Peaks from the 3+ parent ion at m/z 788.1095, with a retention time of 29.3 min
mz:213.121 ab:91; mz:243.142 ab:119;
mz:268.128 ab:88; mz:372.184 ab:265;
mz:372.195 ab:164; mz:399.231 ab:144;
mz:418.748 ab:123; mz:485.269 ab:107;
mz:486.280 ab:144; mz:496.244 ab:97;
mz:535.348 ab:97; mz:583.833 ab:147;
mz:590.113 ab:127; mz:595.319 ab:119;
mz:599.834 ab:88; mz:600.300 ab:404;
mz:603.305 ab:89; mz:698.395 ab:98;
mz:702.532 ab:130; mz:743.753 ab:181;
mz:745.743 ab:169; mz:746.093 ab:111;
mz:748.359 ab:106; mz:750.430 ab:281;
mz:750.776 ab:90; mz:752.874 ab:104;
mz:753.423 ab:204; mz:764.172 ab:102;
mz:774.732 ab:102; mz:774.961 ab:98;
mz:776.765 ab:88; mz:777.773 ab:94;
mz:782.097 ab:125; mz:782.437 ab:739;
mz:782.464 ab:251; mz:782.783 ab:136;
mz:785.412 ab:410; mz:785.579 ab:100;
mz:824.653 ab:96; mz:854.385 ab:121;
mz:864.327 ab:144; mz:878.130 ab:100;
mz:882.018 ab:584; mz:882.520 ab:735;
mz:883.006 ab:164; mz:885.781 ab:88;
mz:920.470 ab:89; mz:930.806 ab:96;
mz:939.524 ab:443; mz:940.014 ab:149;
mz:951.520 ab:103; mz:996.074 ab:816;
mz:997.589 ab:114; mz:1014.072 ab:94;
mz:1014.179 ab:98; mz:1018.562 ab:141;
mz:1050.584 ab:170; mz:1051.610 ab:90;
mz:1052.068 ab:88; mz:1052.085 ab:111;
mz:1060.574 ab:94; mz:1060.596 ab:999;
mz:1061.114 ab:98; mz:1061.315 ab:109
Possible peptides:
#1 NKELDPVQKLFVDKIREYK (90%)
Mods: none; Formula: C108H176N28O31; Theoretical neutral mass: 2361.3056 Da; Matched intensity: 53%; Cleavages seen: 8 of 18; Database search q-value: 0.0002; Neutral mass: 2361.307 Da
Fragment matches: {"595.319": "y4", "418.748": "y6(2+)", "951.520": "y7", "1050.584": "y8", "882.018": "y14(2+)", "939.524": "y15(2+)", "996.074": "y16(2+)", "1060.596": "y17(2+)", "243.142": "b2", "372.184": "b3", "485.269": "b4", "600.300": "b5", "774.961": "y12-H2O(2+)", "1052.085": "y17-NH3(2+)", "1018.562": "b17-NH3(2+)", "782.097": "parent-H2O(3+)", "782.437": "parent-NH3(3+)", "399.231": "internal IRE", "882.520": "y14(2+)+i"}

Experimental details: The sample is from Mus musculus. Sample details: material: kidney; extract: endogenous peptide extract. Note that the peptides were measured with no protease digestion. Note that the instrument was timsTOF HT.